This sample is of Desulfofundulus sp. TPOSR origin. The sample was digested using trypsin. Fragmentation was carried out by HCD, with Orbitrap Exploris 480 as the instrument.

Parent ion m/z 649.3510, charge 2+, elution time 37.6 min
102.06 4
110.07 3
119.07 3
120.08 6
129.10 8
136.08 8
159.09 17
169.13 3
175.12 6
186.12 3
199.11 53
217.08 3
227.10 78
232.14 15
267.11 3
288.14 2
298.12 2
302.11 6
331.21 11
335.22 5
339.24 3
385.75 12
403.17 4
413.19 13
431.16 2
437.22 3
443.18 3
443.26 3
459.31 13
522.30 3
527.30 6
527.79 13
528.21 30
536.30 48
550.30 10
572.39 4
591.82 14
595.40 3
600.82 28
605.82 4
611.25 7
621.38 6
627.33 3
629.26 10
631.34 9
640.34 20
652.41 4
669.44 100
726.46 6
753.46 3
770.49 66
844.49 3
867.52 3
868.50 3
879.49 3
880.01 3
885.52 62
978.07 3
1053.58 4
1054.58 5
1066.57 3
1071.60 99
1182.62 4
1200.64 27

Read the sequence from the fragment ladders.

Precursor m/z 649.3510, charge 2+, neutral mass 1296.687 Da.

Start at 19.018 (water plus a proton) and follow the y series from the C-terminus:
y1 175.12: +156.10 = R
y2 232.14: +57.02 = G
y3 331.21: +99.07 = V
y4 459.31: +128.10 = K
y5 572.39: +113.08 = L/I
y6 669.44: +97.05 = P
y7 770.49: +101.05 = T
y8 885.52: +115.03 = D
y9 1071.60: +186.08 = W
y10 1200.64: +129.04 = E
MH+ - last y ion: 97.05 = P

Series: b; read from: N-terminus; start: a proton (1.007):
b2 227.10: +226.09 = a gap that could be E + P
b4 528.21: +301.11 = a gap that could be D + W
b5 629.26: +101.05 = T
b(n) 1066.57: +437.31 = a stretch that the mass alone does not identify
What is left from the last b ion to MH+ less water: 213.11 = a gap that could be G + R, or N + V

Matched peptide: PEWDTPIKVGR. Calculated mass: 1296.683 Da. The ladders do not distinguish L from I.

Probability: 99%
Peak identities:
175.12: y1
232.14: y2
331.21: y3
459.31: y4
572.39: y5
669.44: y6
335.22: y6(2+)
770.49: y7
385.75: y7(2+)
885.52: y8
443.26: y8(2+)
1071.60: y9
536.30: y9(2+)
1200.64: y10
600.82: y10(2+)
227.10: b2
528.21: b4
629.26: b5
1066.57: b9
867.52: y8-H2O
1053.58: y9-H2O
1054.58: y9-NH3
527.30: y9-H2O(2+)
527.79: y9-NH3(2+)
1182.62: y10-H2O
591.82: y10-H2O(2+)
611.25: b5-H2O
199.11: a2
640.34: prec-H2O(2+)
217.08: int DT
302.11: int WD
339.24: int PIK
403.17: int WDT
431.16: int EWD
102.06: E immonium
159.09: W immonium